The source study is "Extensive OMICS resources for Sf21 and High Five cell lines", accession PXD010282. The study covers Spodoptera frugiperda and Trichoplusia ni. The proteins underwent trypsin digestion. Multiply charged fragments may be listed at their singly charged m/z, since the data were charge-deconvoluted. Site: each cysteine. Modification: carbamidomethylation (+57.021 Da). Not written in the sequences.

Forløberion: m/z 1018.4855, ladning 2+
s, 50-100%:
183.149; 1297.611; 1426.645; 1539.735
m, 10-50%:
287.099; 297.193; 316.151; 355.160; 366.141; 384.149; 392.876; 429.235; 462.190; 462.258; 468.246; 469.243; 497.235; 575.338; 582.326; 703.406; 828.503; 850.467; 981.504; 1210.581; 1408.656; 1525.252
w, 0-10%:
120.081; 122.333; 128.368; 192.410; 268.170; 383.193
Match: GDGGPILESNDMFQLSDIK, probability 0.99
Mods: none | Elemental formula: C87H138N22O32S | Monoisotopic mass: 2034.9568 Da | Precursor mass error: -0.2 ppm | Intensity explained: 75% | Cleavages seen: 11 of 18 | Taxon: Trichoplusia ni | Stretches of unproven order: G1-G4, N10-D11, S16-K19
Assigned peaks: 120.081 (imm(F)), 287.099 (b4), 316.151 (internal LSD), 366.141 (b5-H2O), 384.149 (b5), 429.235 (internal LSDI), 462.258 (y4), 469.243 (a6), 497.235 (b6), 575.338 (y5), 703.406 (y6), 850.467 (y7), 981.504 (y8), 1210.581 (y10), 1297.611 (y11), 1408.656 (y12-H2O), 1426.645 (y12), 1539.735 (y13)